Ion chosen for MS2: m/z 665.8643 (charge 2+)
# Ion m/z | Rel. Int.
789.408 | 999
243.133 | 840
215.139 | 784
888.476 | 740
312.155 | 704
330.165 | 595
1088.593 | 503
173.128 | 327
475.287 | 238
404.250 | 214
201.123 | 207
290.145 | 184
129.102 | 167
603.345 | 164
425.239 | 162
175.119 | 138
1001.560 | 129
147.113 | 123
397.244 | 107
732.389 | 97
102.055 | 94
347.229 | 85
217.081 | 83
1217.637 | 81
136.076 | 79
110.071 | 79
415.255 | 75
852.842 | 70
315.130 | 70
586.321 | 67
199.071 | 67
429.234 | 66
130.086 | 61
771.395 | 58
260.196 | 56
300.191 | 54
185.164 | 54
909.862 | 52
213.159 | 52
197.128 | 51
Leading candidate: IESIVGEQAGSIK
Match confidence: 99%
Elemental formula: C57H99N15O21
Explained intensity: 90%
Source protein: GEO01508p1 (Dmel\CG8993, Q9W022)
Protein positions: 73-85
Residues the ladder does not order: none
Fragment ions: y8 789.41, b2 243.13, a2 215.14, y9 888.48, b3-H2O 312.16, b3 330.17, y11 1088.59, internal-SI-CO 173.13, y5 475.29, y4 404.25, internal-SI 201.12, y1-H2O 129.10, y6 603.35, b4-H2O 425.24, y10 1001.56, y1 147.11, y7 732.39, imm. E 102.06, y3 347.23, internal-ES 217.08, y12 1217.64, internal-GEQ 315.13, y6-NH3 586.32, internal-ES-H2O 199.07, internal-ESIV 429.23, y1-NH3 130.09, y8-H2O 771.40, y2 260.20, internal-SIV 300.19, internal-IV-CO 185.16, internal-IV 213.16

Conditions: Source species: Drosophila melanogaster. The peptides come from proteins digested with trypsin. Fragmentation was carried out by HCD, with Q Exactive as the instrument.